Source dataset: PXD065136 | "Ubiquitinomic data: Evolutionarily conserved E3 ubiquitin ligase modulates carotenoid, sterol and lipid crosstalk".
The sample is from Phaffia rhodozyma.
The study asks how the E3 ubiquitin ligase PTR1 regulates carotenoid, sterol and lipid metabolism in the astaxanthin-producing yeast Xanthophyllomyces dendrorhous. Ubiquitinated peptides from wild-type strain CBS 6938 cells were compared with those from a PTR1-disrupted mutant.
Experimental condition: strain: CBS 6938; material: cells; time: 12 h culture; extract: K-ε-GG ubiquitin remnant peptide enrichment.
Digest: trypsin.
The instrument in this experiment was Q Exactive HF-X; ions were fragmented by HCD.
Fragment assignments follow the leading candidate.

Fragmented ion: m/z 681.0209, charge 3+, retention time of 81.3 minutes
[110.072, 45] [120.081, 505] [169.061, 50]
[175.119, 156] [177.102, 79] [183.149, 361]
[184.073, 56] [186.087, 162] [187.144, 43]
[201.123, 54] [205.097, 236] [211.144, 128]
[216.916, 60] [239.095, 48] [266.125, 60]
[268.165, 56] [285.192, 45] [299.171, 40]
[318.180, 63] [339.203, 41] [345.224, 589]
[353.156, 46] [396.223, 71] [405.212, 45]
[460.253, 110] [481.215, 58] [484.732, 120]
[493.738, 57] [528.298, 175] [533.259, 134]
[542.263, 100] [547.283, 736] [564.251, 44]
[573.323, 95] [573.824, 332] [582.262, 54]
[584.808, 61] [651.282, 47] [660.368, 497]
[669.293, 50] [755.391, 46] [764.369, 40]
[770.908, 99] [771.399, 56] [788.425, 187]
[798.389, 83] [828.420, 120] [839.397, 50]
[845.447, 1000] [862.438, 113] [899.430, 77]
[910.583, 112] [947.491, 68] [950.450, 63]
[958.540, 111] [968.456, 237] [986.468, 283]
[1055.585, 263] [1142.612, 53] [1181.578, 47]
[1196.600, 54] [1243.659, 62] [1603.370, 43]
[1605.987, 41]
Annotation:
y8	845.447
y5	547.283
y3	345.224
imm(F)	120.081
y6	660.368
internal PI-28	183.149
b10	986.468
y10	1055.585
b10-18	968.456
b2	205.097
y7	788.425
y10^2	528.298
internal GQ	186.087
y1	175.119
b11-18^2	533.259
internal PI	211.144
b10-18^2	484.732
y8-17	828.420
y17^2	862.438
y9	958.540
y4	460.253
b11^2	542.263
b8	798.389
a2	177.102
b9	899.430
internal PIGQ	396.223
y19^2	947.491
b3	318.180
y12	1243.659
internal HQ	266.125
b10^2	493.738
internal PIG	268.165
y7-17	771.399
internal LS	201.123
b12	1196.600
y11	1142.612
internal SGAH	353.156
b4	405.212
imm(H)	110.072
internal IGQ	299.171
Best match: FGLSGAHQTSPIGQLSDGLR (prob. 99%)
Modifications: none | Chemical formula: C88H141N27O29 | Theoretical neutral mass: 2040.0389 Da | Mass error: +1.0 ppm | Explained intensity: 82% | Backbone bonds with an ion: 15 of 19 | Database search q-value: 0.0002 | Residues the ladder does not order: G5-Q8, G18-L19